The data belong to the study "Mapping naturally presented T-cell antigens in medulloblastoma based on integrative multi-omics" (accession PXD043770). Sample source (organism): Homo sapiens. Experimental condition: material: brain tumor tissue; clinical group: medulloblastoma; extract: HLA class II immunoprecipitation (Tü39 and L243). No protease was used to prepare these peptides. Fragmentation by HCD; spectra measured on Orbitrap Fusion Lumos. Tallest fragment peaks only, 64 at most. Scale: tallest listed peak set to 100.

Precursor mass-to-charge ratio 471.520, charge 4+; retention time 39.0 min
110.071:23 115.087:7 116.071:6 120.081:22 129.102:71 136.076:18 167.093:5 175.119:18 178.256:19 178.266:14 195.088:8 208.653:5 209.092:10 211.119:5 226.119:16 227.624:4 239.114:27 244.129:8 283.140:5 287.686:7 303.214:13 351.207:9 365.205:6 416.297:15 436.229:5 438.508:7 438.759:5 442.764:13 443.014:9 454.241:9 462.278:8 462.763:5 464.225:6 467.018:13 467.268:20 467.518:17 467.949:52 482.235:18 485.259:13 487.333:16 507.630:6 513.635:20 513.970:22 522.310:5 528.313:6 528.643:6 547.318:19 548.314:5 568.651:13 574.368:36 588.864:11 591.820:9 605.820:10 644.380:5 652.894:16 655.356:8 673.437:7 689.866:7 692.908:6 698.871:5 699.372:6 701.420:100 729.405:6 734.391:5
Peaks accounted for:
y12++: 701.420
y12+++: 467.949
y5: 574.368
internal-TH: 239.114
imm H: 110.071
imm F: 120.081
y13+++ M+1: 513.970
prec-NH3++++: 467.268
y13+++: 513.635
y14+++: 547.318
b4: 482.235
y1: 175.119
prec-NH3++++ M+1: 467.518
y11++: 652.894
y4: 487.333
b2-H2O: 226.119
y3: 416.297
y2: 303.214
y15++++: 442.764
prec-H2O++++: 467.018
y10++: 588.864
b10++: 605.820
a4: 454.241
y15++++ M+1: 443.014
b2: 244.129
b11++: 655.356
y6: 673.437
y5++: 287.686
b12-H2O++: 689.866
b12++ M+1: 699.372
b4-H2O: 464.225
y12-NH3++: 692.908
internal-PQFRSI: 729.405
y3++: 208.653
y11-NH3++: 644.380
b12++: 698.871
internal-TH-CO: 211.119
b13++: 734.391
Interpretation: DKTHPQFRSIVSALKR (98%)
Molecular formula: C83H139N27O23
Monoisotopic mass: 1882.0537 Da
Bonds covered: 12 of 15
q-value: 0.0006
Species: Homo sapiens